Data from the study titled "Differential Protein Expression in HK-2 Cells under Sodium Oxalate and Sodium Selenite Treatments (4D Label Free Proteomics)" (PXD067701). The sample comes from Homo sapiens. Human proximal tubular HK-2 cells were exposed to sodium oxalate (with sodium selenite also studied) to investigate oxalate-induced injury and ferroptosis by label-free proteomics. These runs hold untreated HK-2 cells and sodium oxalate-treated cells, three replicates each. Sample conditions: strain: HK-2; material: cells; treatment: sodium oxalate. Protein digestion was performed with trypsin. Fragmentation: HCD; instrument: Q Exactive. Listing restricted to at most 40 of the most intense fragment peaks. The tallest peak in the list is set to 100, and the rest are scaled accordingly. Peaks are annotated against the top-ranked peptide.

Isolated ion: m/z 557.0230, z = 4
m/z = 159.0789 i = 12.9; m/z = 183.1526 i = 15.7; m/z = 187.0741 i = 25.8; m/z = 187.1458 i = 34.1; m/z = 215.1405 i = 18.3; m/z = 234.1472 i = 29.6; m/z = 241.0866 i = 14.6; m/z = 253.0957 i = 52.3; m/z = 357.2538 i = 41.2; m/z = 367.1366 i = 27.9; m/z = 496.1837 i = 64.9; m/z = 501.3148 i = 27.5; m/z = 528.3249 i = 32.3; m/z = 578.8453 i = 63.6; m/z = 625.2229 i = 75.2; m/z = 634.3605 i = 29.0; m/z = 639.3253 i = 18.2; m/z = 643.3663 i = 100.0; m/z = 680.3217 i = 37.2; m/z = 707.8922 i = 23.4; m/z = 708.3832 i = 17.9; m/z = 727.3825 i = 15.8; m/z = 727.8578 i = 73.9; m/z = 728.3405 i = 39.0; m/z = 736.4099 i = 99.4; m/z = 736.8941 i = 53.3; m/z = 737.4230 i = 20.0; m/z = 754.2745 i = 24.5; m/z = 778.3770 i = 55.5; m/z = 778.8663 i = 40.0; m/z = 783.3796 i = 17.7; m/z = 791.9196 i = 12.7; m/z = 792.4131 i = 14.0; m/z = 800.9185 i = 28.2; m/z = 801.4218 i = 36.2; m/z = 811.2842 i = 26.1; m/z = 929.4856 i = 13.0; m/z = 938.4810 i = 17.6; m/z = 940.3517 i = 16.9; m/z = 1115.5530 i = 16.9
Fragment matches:
643.37  y11++
736.41  y13++
625.22  b5
496.18  b4
578.85  y10++
253.10  b2
357.25  y3
801.42  y14++ iso1
528.32  y9++
634.36  y11-H2O++
800.92  y14++
367.14  b3
811.28  b7
187.07  EG internal
754.27  b6
707.89  y12++
940.35  b8
727.38  y13-H2O++
792.41  y14-NH3++
159.08  TG internal
791.92  y14-H2O++
Best hit: DHNEEEGEETGLRDEKPIK
Probability correct: 0.99
Competing matches: none
Mods: none
Molecular formula: C91H145N27O38
Calculated monoisotopic mass: 2224.0244 Da
Error: +17.3 ppm
Share of listed intensity explained: 59%
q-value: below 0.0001
Source protein: Leucine-rich repeat flightless-interacting protein 1 (LRRFIP1, Q32MZ4)
Location: 497-515
Taxon: Homo sapiens
Residues whose order the peaks leave open: D1-H2, G11-K16, P17-K19